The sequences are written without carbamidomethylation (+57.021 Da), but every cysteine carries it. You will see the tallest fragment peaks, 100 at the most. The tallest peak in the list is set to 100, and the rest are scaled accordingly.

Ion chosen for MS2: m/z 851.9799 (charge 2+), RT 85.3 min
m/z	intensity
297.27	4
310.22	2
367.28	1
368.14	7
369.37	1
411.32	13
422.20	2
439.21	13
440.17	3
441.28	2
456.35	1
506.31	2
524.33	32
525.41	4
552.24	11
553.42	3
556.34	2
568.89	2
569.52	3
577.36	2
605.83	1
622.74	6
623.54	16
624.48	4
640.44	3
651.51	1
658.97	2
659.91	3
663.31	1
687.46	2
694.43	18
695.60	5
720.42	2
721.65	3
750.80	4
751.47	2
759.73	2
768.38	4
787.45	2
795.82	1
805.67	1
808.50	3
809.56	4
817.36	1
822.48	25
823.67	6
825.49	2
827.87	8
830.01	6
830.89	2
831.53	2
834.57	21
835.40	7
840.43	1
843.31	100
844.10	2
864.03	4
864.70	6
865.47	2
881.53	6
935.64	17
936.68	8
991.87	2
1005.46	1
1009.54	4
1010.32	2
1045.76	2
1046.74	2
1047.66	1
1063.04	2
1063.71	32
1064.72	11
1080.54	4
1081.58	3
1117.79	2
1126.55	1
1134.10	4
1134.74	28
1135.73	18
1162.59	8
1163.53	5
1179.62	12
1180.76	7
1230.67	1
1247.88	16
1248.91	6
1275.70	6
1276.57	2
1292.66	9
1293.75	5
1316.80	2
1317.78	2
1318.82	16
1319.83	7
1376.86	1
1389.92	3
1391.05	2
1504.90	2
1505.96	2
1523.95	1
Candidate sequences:
* QGQAALAQLQAVLTER[Label:13C(6)]: 0.99
Mods: a heavy SILAC label on R16; Calculated mass: 1701.9469 Da; Share of listed intensity explained: 77%; Bond coverage: 12 of 15; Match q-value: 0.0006; Protein: Tubulin-specific chaperone C (Tbcc, Q8VCN9); Protein's organism: Mus musculus; Measured neutral mass: 1701.945 Da; Order not shown by the fragments: Q1-Q3, E15-R16
Marked peaks:
mz,ion
297.27,b3-NH3
310.22,y2
368.14,b4-NH3
411.32,y3
439.21,b5-NH3
440.17,b5-NH3 isotope
524.33,y4
525.41,y4 isotope
552.24,b6-NH3
553.42,b6-NH3 isotope
623.54,y5
640.44,b7
659.91,y12++
694.43,y6
751.47,b8-NH3
768.38,b8
822.48,y7
823.67,y7 isotope
843.31,precursor-H2O++
881.53,b9
935.64,y8
936.68,y8 isotope
1009.54,b10
1046.74,y9-NH3
1047.66,y9-NH3 isotope
1063.71,y9
1064.72,y9 isotope
1080.54,b11
1081.58,b11 isotope
1134.74,y10
1135.73,y10 isotope
1162.59,b12-NH3
1163.53,b12-NH3 isotope
1179.62,b12
1180.76,b12 isotope
1247.88,y11
1248.91,y11 isotope
1275.70,b13-NH3
1276.57,b13-NH3 isotope
1292.66,b13
1293.75,b13 isotope
1318.82,y12
1319.83,y12 isotope
1389.92,y13
1391.05,y13 isotope

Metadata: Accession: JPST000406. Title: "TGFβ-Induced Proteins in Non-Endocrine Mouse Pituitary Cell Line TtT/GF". Sample from Mus musculus. Experimental condition: strain: TtT/GF; material: cultured cells; silac mix: vehicle (light) and SB431542 TGFβ receptor I inhibitor (heavy); fraction: fraction 24. Digestion: trypsin. Data were collected on LTQ Orbitrap. Low-resolution MS/MS; allow 0.5 m/z on fragment masses.